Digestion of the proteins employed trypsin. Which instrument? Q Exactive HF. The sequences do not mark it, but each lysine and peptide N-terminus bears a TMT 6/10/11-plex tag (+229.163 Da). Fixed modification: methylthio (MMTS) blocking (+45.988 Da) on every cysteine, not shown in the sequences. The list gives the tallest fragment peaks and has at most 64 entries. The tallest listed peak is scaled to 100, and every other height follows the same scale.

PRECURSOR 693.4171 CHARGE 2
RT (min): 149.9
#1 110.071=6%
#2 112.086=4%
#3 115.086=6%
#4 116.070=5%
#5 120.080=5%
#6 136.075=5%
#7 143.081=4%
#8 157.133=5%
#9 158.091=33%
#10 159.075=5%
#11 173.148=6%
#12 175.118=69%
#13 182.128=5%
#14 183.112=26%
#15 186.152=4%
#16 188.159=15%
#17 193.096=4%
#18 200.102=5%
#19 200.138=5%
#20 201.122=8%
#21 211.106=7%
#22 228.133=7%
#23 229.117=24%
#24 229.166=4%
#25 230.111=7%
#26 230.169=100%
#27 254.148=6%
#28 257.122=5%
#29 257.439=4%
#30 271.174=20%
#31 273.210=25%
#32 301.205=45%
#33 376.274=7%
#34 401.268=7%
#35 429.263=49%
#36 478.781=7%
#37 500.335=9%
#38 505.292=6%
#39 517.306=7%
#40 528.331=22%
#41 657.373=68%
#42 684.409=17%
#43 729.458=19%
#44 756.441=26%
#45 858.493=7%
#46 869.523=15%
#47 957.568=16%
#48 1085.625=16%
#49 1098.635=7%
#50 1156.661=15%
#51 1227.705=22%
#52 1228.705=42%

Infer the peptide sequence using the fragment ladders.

The precursor sits at m/z 693.4171 with charge 2+, so the neutral mass is 1384.820 Da.

Start at 19.018 (water plus a proton) and follow the y series from the C-terminus:
y1 175.118: +156.100 = R
y? 517.306: +342.188 = a gap (could be R + W, in either order)
y? 729.458: +212.152 = a gap (could be L/I + V, in either order)
y? 858.493: +129.035 = E
y? 957.568: +99.075 = V
y? 1085.625: +128.057 = Q
How far from the last y ion to MH+? 300.20 = A with the terminal +229.16

The b-ion series, read from the N-terminus, with a start of 1.007 (one proton):
b1 301.205: +300.198 = A with the terminal +229.16
b2 429.263: +128.058 = Q
b3 528.331: +99.068 = V
b4 657.373: +129.042 = E
b5 756.441: +99.068 = V
b6 869.523: +113.082 = L/I
b? 1098.635: +229.112 = a gap (could be Q + T, in either order)
Final b -> MH+ less water: 269.18 = a gap (could be L/I + R, in either order)

Between the cleavages of b 1098.635 and y 175.118, by the precursor mass: 113.08 = L/I

That gives AQVEVL<gap 229.112>LR; these steps do not settle the rest. L = Leu or Ile.

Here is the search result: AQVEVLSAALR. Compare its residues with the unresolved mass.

229.112: SAA, 229.106 by calculation
Total: 1384.824 Da calculated, 1384.820 Da from the precursor.

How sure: 99%
Peak identities: 112.086 imm(R-NH3), 115.086 internal AA-CO, 143.081 internal AA, 158.091 y1-NH3, 159.075 internal SA, 175.118 y1, 183.112 internal LS-H2O, 200.138 internal QV-CO, 201.122 internal LS, 211.106 internal VE-H2O, 228.133 internal QV, 229.117 internal VE, 230.111 internal SAA, 230.169 tag ion, 271.174 y2-NH3, 273.210 a1, 301.205 b1, 401.268 a2, 429.263 b2, 500.335 a3, 517.306 y5, 528.331 b3, 657.373 b4, 684.409 parent-H2O++, 729.458 y7, 756.441 b5, 858.493 y8, 869.523 b6, 957.568 y9, 1085.625 y10, 1098.635 b9